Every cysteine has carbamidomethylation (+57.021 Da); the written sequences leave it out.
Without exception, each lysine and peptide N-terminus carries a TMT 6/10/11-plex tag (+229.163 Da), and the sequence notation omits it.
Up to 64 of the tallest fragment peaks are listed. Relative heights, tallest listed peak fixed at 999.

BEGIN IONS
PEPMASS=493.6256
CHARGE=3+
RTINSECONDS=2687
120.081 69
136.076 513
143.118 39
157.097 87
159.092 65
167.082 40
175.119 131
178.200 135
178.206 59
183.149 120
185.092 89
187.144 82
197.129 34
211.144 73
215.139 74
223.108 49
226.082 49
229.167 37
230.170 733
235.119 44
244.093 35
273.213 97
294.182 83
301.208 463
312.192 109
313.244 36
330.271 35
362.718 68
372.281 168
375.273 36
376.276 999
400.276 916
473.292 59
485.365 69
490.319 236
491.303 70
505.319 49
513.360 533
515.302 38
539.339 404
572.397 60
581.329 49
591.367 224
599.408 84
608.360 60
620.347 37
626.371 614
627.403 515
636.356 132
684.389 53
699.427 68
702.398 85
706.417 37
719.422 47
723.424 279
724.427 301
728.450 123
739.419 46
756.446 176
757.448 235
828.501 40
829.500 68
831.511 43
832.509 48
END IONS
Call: AVINEPSYK - high, 99%
Chemical formula: C62[13C]8H113N13[15N]2O19 | Mass error: +0.2 ppm | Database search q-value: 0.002 | Source protein: UDP-glucuronosyltransferase 2A3 (Ugt2a3, Q8BWQ1) | Position in protein: 431-439 | Species: Mus musculus | Order not shown by the fragments: none
Peak labels:
376.276 → y(1)
400.276 → b(2)
230.170 → intact tag
626.371 → y(3)
513.360 → b(3)
627.403 → b(4)
136.076 → immonium Y
301.208 → b(1)
539.339 → y(2)
723.424 → y(4)
756.446 → b(5)
372.281 → a(2)
728.450 → a(5)
273.213 → a(1)
185.092 → internal-PS
157.097 → internal-PS-CO
599.408 → a(4)
485.365 → a(3)
608.360 → y(3)-H2O
226.082 → internal-NE-H2O
739.419 → b(5)-NH3
167.082 → internal-PS-H2O
244.093 → internal-NE

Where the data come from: Species of origin: Mus musculus. The proteins had been digested by trypsin. Spectra were recorded on Orbitrap Fusion Lumos using HCD fragmentation.